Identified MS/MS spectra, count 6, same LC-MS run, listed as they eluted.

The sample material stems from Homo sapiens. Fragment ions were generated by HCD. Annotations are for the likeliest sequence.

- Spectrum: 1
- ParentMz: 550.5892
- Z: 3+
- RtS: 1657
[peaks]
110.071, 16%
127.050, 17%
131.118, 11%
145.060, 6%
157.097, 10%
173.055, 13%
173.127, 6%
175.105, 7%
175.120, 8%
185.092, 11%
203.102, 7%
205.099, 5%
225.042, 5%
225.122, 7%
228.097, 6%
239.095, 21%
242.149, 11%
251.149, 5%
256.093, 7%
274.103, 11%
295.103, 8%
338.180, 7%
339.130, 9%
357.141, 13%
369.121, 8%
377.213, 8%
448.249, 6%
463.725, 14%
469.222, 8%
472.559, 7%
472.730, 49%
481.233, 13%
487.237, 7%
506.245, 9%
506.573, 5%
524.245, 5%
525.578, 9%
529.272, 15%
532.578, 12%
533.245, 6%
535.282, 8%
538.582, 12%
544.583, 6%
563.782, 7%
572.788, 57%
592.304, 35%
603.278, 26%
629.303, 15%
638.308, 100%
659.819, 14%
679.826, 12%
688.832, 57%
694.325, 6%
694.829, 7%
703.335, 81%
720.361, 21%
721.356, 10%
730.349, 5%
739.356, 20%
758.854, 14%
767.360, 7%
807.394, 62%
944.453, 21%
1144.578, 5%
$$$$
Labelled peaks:
y1 +R	175.12
y3 +TT	377.21
y4 +A	448.25
y5 +S	535.28
y6 +G	592.30
y7 +Q	720.36
y8 +S	807.39
y9 +H	944.45
y9^2+	472.73
y10^2+ +L	529.27
y11 +S	1144.58
y11^2+	572.79
y12^2+ +M	638.31
y13^2+ +T	688.83
y14^2+ +T	739.36
b2 +GD	173.06
b3 +T	274.10
y7-NH3	703.34
y9-H2O^2+	463.73
y11-H2O^2+	563.78
y12-H2O^2+	629.30
y13-H2O^2+	679.83
y14-H2O^2+	730.35
b3-H2O	256.09
b4-H2O	357.14
a2	145.06
precursor-H2O^3+	544.58
int(TT-H2O)	185.09
int(TT)	203.10
int(LH)	251.15
int(SLH)	338.18
int(MSLH)	469.22
imm H	110.07
Rank 1: GDTTMSLHSQGSATTR
Match confidence: very high, 99%
Next best: none found
Elemental formula: C64H108N22O27S; Calculated mass: 1648.7475 Da; Precursor mass error: -1.0 ppm; Bonds covered: 13 of 15; Protein: C-type lectin domain family 1 member A (CLEC1A, Q8NC01)

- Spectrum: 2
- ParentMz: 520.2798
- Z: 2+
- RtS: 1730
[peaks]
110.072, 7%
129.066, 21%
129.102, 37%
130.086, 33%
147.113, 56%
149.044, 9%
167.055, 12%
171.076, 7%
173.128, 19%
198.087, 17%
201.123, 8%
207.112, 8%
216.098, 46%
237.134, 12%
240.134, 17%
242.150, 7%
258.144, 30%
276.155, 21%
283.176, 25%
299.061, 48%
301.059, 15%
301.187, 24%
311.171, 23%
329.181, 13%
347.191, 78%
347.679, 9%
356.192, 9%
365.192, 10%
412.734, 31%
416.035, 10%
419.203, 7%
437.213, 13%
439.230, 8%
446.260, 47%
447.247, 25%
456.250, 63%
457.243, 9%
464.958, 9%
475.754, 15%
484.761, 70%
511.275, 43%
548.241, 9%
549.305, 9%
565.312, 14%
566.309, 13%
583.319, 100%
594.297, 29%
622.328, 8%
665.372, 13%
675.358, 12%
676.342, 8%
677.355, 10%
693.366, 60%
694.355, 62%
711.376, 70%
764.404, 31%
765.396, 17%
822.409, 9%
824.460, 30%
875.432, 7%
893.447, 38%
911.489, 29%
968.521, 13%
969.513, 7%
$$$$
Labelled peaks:
y1 +K	147.11
y2 +E	276.16
y3 +A	347.19
y4 +V	446.26
y5 +H	583.32
y6 +Q	711.38
y6^2+	356.19
y7 +L	824.46
y7^2+	412.73
y8 +S	911.49
y8^2+	456.25
y9 +G	968.52
y9^2+	484.76
b2 +AG	129.07
b3 +S	216.10
b4 +L	329.18
b5 +Q	457.24
b6 +H	594.30
b7 +V	693.37
b8 +A	764.40
b9 +E	893.45
y1-H2O	129.10
y1-NH3	130.09
y2-H2O	258.14
y5-H2O	565.31
y6-NH3	694.36
y6-NH3^2+	347.68
y8-H2O^2+	447.25
y9-H2O^2+	475.75
b3-H2O	198.09
b4-H2O	311.17
b5-H2O	439.23
b7-H2O	675.36
b7-NH3	676.34
b9-H2O	875.43
a4	301.19
a7	665.37
precursor-H2O^2+	511.28
int(SL-CO)	173.13
int(SL)	201.12
int(HV)	237.13
int(LQ)	242.15
int(QHV)	365.19
int(HVAE)	437.21
imm H	110.07
Rank 1: AGSLQHVAEK
Match confidence: very high, 99%
Next best: none found
Elemental formula: C44H74N14O15; Calculated mass: 1038.5458 Da; Precursor mass error: -0.7 ppm; Bonds covered: 9 of 9; Protein: C-type lectin domain family 1 member A (CLEC1A, Q8NC01)

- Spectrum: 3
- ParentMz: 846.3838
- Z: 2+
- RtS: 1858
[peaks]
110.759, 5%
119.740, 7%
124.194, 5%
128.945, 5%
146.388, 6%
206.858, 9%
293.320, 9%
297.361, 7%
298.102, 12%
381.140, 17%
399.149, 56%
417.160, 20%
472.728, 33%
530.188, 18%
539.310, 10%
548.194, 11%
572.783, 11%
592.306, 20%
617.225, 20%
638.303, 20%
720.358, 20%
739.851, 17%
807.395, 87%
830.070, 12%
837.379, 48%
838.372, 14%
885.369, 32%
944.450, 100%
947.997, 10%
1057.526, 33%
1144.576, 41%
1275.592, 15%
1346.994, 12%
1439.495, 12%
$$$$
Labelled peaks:
y6	592.31
y7 +Q	720.36
y8 +S	807.40
y9 +H	944.45
y9^2+	472.73
y10 +L	1057.53
y11 +S	1144.58
y11^2+	572.78
y12 +M	1275.59
y12^2+	638.30
b4	417.16
b5 +M	548.19
b8 +SLH	885.37
b3-H2O	298.10
b4-H2O	399.15
b5-H2O	530.19
b6-H2O	617.23
precursor-H2O^2+	837.38
Rank 1: [+42.0106]-GDTTMSLHSQGSATTR
Match confidence: high, 90%
Next best: none found
Elemental formula: C66H110N22O28S; Calculated mass: 1690.7581 Da; Precursor mass error: -3.0 ppm; Bonds covered: 7 of 15; Protein: C-type lectin domain family 1 member A (CLEC1A, Q8NC01)

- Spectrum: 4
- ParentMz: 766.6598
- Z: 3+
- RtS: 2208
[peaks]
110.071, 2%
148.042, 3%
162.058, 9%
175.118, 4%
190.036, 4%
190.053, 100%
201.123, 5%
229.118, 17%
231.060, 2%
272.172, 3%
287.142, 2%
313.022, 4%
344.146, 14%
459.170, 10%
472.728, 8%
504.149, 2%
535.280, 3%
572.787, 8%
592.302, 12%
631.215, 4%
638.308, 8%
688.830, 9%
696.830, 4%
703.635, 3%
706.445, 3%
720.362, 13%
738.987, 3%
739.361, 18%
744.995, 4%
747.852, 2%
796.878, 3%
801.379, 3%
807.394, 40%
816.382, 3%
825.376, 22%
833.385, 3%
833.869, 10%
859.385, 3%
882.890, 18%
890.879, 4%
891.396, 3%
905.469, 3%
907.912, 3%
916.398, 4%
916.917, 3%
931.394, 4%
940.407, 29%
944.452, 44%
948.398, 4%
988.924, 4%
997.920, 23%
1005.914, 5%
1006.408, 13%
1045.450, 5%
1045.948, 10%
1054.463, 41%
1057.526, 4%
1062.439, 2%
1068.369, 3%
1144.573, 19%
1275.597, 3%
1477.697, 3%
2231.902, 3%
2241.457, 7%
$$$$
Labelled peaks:
y1 +R	175.12
y5	535.28
y6 +G	592.30
y7 +Q	720.36
y8 +S	807.39
y9 +H	944.45
y9^2+	472.73
y10 +L	1057.53
y11 +S	1144.57
y11^2+	572.79
y12 +M	1275.60
y12^2+	638.31
y13^2+ +T	688.83
y14 +T	1477.70
y14^2+	739.36
y15^2+ +D	796.88
y16^2+ +G	825.38
y17^2+ +D	882.89
y18^2+ +D	940.41
y19^2+ +D	997.92
y20^2+ +L	1054.46
b20^2+	1062.44
y16-H2O^2+	816.38
y18-H2O^2+	931.39
y19-H2O^2+	988.92
y20-H2O^2+	1045.45
y20-NH3^2+	1045.95
int(SL)	201.12
int(LD)	229.12
int(DD)	231.06
int(LDD)	344.15
int(LDDD)	459.17
imm H	110.07
Rank 1: [+43.0058]-M[+15.9949]LDDDGDTTMSLHSQGSATTR
Match confidence: very high, 99%
Next best: none found
Elemental formula: C88H144N28O40S2; Calculated mass: 2296.9536 Da; Precursor mass error: +1.7 ppm; Bonds covered: 17 of 20; Protein: C-type lectin domain family 1 member A (CLEC1A, Q8NC01)

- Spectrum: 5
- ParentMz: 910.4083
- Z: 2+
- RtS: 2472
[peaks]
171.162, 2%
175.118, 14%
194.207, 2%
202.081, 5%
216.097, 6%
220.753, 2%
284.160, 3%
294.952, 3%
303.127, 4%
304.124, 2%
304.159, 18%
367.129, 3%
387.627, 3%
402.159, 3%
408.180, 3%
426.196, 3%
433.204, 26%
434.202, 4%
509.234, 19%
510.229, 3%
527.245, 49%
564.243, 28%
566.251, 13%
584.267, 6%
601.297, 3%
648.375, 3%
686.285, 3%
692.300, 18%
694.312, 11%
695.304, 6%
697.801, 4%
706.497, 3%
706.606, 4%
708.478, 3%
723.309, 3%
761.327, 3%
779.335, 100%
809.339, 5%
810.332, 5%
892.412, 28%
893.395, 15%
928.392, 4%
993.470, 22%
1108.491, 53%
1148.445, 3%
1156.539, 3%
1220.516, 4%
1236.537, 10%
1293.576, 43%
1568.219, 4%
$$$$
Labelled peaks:
y1 +R	175.12
y2 +E	304.16
y3 +E	433.20
y4 +M	564.24
y5 +Q	692.30
y6 +S	779.34
y7 +I	892.41
y8 +T	993.47
y9 +D	1108.49
y10 +Q	1236.54
y11 +G	1293.58
y12^2+ +T	697.80
b4	426.20
b5 +T	527.25
b6 +G	584.27
b9 +QDT	928.39
y6-H2O	761.33
b4-H2O	408.18
b5-H2O	509.23
b6-H2O	566.25
b7-H2O	694.31
b7-NH3	695.30
b8-H2O	809.34
b8-NH3	810.33
a3	284.16
int(SN)	202.08
int(NT)	216.10
int(SNT)	303.13
int(TGQD)	402.16
Rank 1: [-17.0265]-QLSNTGQDTISQMEER
Match confidence: very high, 99%
Next best: none found
Elemental formula: C72H118N22O31S; Calculated mass: 1818.8054 Da; Precursor mass error: -1.8 ppm; Bonds covered: 12 of 15; Protein: C-type lectin domain family 1 member A (CLEC1A, Q8NC01)

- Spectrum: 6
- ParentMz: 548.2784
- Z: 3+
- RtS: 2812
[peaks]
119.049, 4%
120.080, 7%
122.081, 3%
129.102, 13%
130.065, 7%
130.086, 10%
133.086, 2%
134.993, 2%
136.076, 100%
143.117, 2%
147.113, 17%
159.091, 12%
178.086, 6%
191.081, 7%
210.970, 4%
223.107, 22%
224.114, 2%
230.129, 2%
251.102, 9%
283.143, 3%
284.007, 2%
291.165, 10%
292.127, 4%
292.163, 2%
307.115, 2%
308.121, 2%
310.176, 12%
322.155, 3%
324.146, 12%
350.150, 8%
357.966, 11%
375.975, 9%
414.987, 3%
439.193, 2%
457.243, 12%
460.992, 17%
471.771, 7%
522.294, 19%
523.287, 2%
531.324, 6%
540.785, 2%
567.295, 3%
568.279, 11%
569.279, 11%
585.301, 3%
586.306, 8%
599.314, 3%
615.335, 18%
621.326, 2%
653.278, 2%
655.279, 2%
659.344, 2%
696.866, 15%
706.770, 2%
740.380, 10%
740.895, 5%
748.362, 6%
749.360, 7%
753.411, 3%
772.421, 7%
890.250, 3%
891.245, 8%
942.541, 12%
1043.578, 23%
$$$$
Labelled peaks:
y1 +K	147.11
y3 +SG	291.17
y6 +RPD	659.34
y7 +L	772.42
y9 +GL	942.54
y9^2+	471.77
y10 +T	1043.58
y10^2+	522.29
y11^2+ +W	615.34
y12^2+ +Y	696.87
y13^2+ +S	740.38
b2 +YS	251.10
y1-H2O	129.10
y1-NH3	130.09
a2	223.11
int(YW-CO)	322.16
int(YW)	350.15
imm Y	136.08
imm W	159.09
Rank 1: YSYWTGLLRPDSGK
Match confidence: very high, 99%
Next best: none found
Elemental formula: C76H111N19O22; Calculated mass: 1641.8151 Da; Precursor mass error: -1.1 ppm; Bonds covered: 9 of 13; Protein: C-type lectin domain family 1 member A (CLEC1A, Q8NC01)